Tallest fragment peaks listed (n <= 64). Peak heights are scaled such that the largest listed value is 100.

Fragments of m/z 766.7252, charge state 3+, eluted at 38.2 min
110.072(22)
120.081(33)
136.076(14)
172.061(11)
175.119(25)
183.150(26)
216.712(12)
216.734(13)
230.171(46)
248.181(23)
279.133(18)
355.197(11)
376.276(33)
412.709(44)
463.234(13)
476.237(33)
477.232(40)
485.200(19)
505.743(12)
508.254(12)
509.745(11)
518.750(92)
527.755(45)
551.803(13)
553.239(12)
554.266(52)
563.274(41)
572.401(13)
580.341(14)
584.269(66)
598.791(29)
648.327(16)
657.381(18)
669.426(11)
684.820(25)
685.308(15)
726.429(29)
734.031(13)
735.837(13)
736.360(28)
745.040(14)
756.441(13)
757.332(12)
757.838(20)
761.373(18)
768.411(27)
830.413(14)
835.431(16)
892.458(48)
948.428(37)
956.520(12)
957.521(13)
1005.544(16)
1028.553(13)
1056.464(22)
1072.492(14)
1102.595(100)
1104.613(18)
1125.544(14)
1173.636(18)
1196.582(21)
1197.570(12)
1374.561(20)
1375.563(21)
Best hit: (tmt)-GVGHEDETAAPIGVVETTMR [near certain]
Mods: a TMT 6/10/11-plex tag on the N-terminus
Molecular formula: C94[13C]4H161N26[15N]O34S
Observed mass: 2297.154 Da
Labelled peaks: H immonium 110.07, y1+ 175.12, cleaved tag 230.17, b5++ 355.20, b6++ 412.71, b7++ 477.23, y4+ 508.25, b8-H2O++ 518.75, b8++ 527.76, y10++ 551.80, b9-H2O++ 554.27, b9++ 563.27, b4+ 580.34, b10++ 598.79, y6+ 736.36, y7+ 835.43, y8+ 892.46, y9+ 1005.54, y10+ 1102.60, b9+ 1125.54, y11+ 1173.64, b10+ 1196.58

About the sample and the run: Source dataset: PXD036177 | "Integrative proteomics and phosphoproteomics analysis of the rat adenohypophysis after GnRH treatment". The sample analysed here came from Rattus norvegicus. The sample: material: adenohypophysis; multiplexed conditions: negative control and GnRH (gonadorelin) treated. Protease: trypsin. MS2 spectra: HCD, acquired on Q Exactive HF.